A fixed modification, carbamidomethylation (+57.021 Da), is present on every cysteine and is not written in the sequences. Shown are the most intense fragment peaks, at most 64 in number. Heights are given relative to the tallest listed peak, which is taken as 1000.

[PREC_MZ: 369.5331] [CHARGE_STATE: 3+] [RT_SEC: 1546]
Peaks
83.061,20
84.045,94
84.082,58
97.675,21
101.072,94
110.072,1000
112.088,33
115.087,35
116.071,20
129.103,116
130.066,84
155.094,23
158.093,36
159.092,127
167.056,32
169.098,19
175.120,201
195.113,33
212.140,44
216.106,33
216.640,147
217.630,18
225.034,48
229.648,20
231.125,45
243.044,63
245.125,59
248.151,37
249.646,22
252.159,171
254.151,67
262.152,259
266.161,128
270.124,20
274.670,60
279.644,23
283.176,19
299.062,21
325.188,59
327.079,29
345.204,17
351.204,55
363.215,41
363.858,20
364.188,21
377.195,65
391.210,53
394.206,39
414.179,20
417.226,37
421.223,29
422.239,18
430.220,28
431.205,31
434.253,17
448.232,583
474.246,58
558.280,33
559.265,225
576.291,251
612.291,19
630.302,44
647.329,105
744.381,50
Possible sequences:
1) HKPPAQWSR	0.99
Modified residues: none
Chemical formula: C50H75N17O12
Precursor mass error: -0.6 ppm
Backbone bonds with an ion: 7 of 8
Measured neutral mass: 1105.577 Da
Stretches of unproven order: H1-K2
Peak labels:
- imm. H, 110.072
- y3, 448.232
- y2, 262.152
- y4, 576.291
- y4-NH3, 559.265
- y1, 175.120
- b2, 266.161
- imm. W, 159.092
- y5, 647.329
- imm. Q-NH3, 84.045
- imm. Q, 101.072
- y2-NH3, 245.125
- imm. K-NH3, 84.082
- y6, 744.381
- y5-NH3, 630.302
- b3, 363.215
- b2-H2O, 248.151
- y1-NH3, 158.093
- internal PP, 195.113
- imm. R-NH3, 112.088
- y3-NH3++, 216.106
- y4-H2O, 558.280
- y3-NH3, 431.205
- y7++, 421.223
- y3-H2O, 430.220
- y4-H2O++, 279.644
- precursor-NH3+++, 363.858
- internal PA, 169.098
- b3-H2O, 345.204

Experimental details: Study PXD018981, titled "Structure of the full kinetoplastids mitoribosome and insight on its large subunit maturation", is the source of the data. Species listed for the study: Leishmania tarentolae and Trypanosoma cruzi cruzi. Enzymatic digestion was performed using trypsin. The peptide ions were fragmented by HCD; the mass spectrometer was Q Exactive.